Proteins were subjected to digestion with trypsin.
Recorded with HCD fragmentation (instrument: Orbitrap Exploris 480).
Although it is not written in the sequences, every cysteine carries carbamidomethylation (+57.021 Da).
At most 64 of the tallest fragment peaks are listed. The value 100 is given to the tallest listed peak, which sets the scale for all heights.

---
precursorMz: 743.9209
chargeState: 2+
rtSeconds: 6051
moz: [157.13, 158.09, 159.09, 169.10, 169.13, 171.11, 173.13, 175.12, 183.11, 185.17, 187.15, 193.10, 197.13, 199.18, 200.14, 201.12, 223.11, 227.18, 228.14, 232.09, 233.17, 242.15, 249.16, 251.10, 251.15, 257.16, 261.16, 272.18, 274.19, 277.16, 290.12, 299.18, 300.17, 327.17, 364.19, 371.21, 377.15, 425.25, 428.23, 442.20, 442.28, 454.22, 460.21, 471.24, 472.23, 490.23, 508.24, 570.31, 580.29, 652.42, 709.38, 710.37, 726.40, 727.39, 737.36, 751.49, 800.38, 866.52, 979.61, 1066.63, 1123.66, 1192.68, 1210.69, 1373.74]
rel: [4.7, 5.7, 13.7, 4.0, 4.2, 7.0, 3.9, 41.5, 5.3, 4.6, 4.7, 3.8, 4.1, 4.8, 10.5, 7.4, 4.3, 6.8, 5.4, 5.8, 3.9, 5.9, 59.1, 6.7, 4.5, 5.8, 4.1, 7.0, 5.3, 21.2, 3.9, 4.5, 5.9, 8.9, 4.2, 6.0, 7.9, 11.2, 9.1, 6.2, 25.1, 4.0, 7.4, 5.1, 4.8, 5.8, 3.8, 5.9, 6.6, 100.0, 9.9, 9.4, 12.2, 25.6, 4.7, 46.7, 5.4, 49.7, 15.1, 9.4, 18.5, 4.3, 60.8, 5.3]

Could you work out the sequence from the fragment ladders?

Taking the precursor at m/z 743.9209 with its charge of 2+, we get a neutral mass of 1485.827 Da.

Here is the y series, read from the C-terminus and starting from water plus a proton (19.018):
y1 175.12: +156.10 = R
y2 274.19: +99.07 = V
y4 442.28: +168.09 = possibly A + P
y6 652.42: +210.14 = possibly L/I + P
y7 751.49: +99.07 = V
y8 866.52: +115.03 = D
y9 979.61: +113.09 = L/I
y10 1066.63: +87.02 = S
y11 1123.66: +57.03 = G
y12 1210.69: +87.03 = S
y13 1373.74: +163.05 = Y
Delta mass, final y ion to intact peptide (MH+): 113.09 = L/I

Start at 1.007 (a proton) and follow the b series from the N-terminus:
b2 277.16: +276.15 = possibly L/I + Y
b3 364.19: +87.03 = S
b5 508.24: +144.05 = possibly G + S

Putting the steps together: LYSGSLDV<gap 210.14><gap 168.09>VR. This is not a full sequence. L is written for L/I.

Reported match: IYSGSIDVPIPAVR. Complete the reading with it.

210.14 Da is PI, whose residues add up to 210.137.
168.09 Da is PA, whose residues add up to 168.090.
Calculated mass 1485.819 Da; observed 1485.827 Da.

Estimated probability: 99%
Peak assignments: 175.12 y1 +R, 274.19 y2 +V, 442.28 y4 +PA, 652.42 y6 +PI, 751.49 y7 +V, 866.52 y8 +D, 979.61 y9 +I, 1066.63 y10 +S, 1123.66 y11 +G, 1210.69 y12 +S, 1373.74 y13 +Y, 277.16 b2 +IY, 364.19 b3 +S, 508.24 b5 +GS, 158.09 y1-NH3, 257.16 y2-NH3, 425.25 y4-NH3, 1192.68 y12-H2O, 490.23 b5-H2O, 249.16 a2, 169.10 internal PA, 169.13 internal VP-CO, 171.11 internal AV, 173.13 internal SI-CO, 183.11 internal SI-H2O, 197.13 internal VP, 201.12 internal SI, 223.11 internal YS-CO, 232.09 internal SGS, 251.10 internal YS